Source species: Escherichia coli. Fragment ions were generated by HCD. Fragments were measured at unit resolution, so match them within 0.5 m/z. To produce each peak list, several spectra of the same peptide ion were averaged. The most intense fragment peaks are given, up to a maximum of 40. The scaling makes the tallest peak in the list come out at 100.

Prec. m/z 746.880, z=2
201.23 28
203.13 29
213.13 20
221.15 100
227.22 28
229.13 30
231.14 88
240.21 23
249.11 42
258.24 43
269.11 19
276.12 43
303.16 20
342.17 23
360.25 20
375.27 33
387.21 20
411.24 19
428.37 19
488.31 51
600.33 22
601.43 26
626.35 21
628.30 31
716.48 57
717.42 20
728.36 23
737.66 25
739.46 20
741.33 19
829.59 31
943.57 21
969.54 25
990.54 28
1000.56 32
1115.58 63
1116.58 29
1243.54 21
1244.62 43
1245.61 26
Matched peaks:
221.15: a2
231.14: b2-H2O
249.11: b2
276.12: y2
360.25: b3-H2O
375.27: y3
488.31: y4
601.43: y5
716.48: y6
717.42: y6 isotope
829.59: y7
943.57: y8
1000.56: y9
1115.58: y10
1116.58: y10 isotope
1244.62: y11
1245.61: y11 isotope
Likeliest peptide: FTEN[+0.9840]GNIDILVEK
How sure: very high, 99%
Chemical formula: C66H105N15O24
Theoretical neutral mass: 1491.7457 Da
Share of listed intensity explained: 57%
Backbone bonds with an ion: 10 of 12
Source protein: Signal transduction histidine-protein kinase BarA (barA, P0AEC5)
Protein positions: 423-435
Protein's organism: Escherichia coli
Order not fixed by the main ion series: F1-T2, E12-K13